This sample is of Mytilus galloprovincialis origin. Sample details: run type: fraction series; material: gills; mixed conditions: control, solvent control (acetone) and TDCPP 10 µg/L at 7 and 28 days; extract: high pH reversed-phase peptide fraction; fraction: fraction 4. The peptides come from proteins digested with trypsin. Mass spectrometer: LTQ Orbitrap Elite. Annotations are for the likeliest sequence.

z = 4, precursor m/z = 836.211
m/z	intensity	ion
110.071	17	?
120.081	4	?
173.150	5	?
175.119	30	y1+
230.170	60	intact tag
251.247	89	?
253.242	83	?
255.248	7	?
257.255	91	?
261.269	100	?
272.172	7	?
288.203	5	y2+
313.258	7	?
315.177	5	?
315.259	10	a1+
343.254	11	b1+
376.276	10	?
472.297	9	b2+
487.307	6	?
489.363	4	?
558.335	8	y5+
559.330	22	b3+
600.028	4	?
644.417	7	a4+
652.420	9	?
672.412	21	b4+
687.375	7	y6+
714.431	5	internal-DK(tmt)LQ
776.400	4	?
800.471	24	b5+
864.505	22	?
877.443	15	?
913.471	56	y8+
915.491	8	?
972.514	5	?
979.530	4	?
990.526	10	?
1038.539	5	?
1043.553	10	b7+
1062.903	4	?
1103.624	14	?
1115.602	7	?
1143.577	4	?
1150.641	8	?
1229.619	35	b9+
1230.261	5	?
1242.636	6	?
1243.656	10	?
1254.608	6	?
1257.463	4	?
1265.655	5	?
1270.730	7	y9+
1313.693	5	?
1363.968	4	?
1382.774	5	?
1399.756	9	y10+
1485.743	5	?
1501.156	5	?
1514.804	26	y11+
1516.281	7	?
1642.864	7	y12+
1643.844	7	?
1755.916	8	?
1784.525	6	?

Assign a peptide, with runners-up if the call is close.
(tmt)-LESLQNEADK(tmt)LQDEK(tmt)PEEAQAIR (confidence 0.99)

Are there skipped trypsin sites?
Cleavage was missed after K10, for a total of 1.

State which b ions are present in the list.
b1, b2, b3, b4, b5, b7 and b9.

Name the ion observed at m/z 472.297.
The ion at m/z 472.297 is b2+, corresponding to the first 2 residues (LE), charge 1+.